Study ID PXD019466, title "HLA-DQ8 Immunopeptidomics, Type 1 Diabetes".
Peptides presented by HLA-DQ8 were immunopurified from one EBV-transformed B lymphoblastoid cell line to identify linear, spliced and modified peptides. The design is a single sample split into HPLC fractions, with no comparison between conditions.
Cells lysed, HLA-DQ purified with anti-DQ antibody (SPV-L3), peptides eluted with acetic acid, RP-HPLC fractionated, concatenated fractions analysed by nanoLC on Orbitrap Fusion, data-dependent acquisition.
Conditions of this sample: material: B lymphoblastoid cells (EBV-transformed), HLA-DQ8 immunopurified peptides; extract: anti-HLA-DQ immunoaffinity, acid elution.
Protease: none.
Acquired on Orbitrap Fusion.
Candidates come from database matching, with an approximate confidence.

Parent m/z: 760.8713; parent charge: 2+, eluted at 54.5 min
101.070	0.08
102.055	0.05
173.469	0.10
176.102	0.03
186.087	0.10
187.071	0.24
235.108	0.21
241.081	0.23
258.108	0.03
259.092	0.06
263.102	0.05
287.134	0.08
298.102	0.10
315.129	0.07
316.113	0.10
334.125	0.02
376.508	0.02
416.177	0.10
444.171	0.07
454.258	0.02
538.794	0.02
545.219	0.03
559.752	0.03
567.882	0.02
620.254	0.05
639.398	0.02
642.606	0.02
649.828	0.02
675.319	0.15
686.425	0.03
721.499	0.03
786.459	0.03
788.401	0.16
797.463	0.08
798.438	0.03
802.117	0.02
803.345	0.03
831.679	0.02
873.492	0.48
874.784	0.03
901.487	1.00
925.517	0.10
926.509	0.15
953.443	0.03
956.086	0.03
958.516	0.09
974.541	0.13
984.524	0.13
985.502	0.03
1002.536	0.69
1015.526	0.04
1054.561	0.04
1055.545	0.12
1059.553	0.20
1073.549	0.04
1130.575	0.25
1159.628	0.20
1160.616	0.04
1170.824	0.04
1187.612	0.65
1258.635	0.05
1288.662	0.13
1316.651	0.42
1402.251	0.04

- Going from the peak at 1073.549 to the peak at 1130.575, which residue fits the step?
  The spacing of 57.026 matches glycine (G), whose residue mass is 57.021.

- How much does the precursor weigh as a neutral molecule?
  1519.728 Da, found by subtracting 1.00728 from the m/z and multiplying the difference by 2.

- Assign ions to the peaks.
  101.070 -> imm(Q), 102.055 -> imm(E), 186.087 -> QG internal, 187.071 -> y2-H2O, 235.108 -> a2, 241.081 -> EE-H2O internal, 258.108 -> QE internal, 259.092 -> EE internal, 263.102 -> b2, 287.134 -> TGQ internal, 315.129 -> GQE internal, 316.113 -> y3-H2O, 334.125 -> y3, 416.177 -> TGQE internal, 444.171 -> y4-H2O, 620.254 -> y6, 649.828 -> b12-H2O^2+, 675.319 -> b6, 788.401 -> b7, 873.492 -> a8, 901.487 -> b8, 974.541 -> a9, 984.524 -> b9-H2O, 985.502 -> b9-NH3, 1002.536 -> b9, 1055.545 -> y10-H2O, 1059.553 -> b10, 1073.549 -> y10, 1130.575 -> y11, 1187.612 -> b11, 1258.635 -> y12, 1288.662 -> a12, 1316.651 -> b12

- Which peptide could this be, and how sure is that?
  1. DFQGARIITGQEEG: 98%

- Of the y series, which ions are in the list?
  y3, y6, y10, y11 and y12.